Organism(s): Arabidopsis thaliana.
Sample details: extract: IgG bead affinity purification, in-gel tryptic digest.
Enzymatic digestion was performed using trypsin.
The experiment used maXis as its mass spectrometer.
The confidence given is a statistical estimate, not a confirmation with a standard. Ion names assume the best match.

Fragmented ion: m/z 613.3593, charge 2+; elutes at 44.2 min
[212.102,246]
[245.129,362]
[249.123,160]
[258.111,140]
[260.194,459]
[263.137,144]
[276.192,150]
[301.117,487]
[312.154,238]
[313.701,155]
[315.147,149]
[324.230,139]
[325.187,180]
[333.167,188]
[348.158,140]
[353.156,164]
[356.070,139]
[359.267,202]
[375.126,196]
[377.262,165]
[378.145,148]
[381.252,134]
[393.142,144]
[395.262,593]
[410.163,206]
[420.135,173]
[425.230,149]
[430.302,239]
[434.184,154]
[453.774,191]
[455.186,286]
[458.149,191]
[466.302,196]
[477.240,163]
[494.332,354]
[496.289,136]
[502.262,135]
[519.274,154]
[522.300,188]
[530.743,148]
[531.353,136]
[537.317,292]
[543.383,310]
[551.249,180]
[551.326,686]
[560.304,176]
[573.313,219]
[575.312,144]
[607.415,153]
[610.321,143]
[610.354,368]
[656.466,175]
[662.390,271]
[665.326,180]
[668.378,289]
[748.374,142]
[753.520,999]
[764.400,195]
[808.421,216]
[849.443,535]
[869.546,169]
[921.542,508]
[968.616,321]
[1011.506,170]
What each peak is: 260.19: y2, 359.27: y3, 430.30: y4, 543.38: y5, 656.47: y6, 753.52: y7, 377.26: y7^2, 968.62: y9, 258.11: b2, 455.19: b4-H2O, 665.33: b6-H2O, 849.44: b8-H2O, 324.23: int PLL, 325.19: int NPL, 395.26: int PLLA, 494.33: int PLLAV, 607.42: int PLLAVL
Assignment: QETNPLLAVLK
Confidence: 99%
Modifications: none
Elemental formula: C55H96N14O17
Calculated mass: 1224.7078 Da
Intensity explained: 36%
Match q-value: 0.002
Observed mass: 1224.704 Da
Stretches of unproven order: Q1-E2, T3-N4, L10-K11